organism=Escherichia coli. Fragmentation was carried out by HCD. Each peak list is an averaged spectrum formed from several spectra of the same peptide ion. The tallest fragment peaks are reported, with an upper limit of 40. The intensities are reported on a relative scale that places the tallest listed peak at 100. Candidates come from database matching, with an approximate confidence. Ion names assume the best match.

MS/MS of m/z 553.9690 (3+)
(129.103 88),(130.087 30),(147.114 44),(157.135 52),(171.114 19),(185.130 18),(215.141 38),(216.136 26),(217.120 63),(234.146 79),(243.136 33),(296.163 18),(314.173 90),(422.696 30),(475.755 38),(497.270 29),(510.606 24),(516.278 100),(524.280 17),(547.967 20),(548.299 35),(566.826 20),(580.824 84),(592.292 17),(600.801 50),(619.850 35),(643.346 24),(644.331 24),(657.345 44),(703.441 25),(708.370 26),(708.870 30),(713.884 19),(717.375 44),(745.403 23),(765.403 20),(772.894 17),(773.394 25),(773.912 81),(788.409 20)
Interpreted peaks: 147.114 y(1) | 234.146 y(2) | 703.441 y(6) | 619.850 y(12) 2+ | 745.403 y(15) 2+ | 497.270 y(15) 3+ | 773.912 y(16) 2+ | 516.278 y(16) 3+ | 171.114 b(2) | 422.696 b(10) 2+ | 600.801 b(13) 2+ | 657.345 b(14) 2+ | 713.884 b(15) 2+ | 129.103 y(1)-H2O | 130.087 y(1)-NH3 | 216.136 y(2)-H2O | 217.120 y(2)-NH3 | 765.403 y(16)-NH3 2+ | 592.292 b(13)-NH3 2+ | 547.967 prec-H2O 3+ | 548.299 prec-NH3 3+
Proposed sequence: LGGGHGGHNGLKDIISK
Probability: 99%
Chemical formula: C71H118N24O22; Theoretical neutral mass: 1658.8853 Da; Matched intensity: 58%; Protein's organism: Escherichia coli; Order not shown by the fragments: G3-H5, G6-G10, K12-D13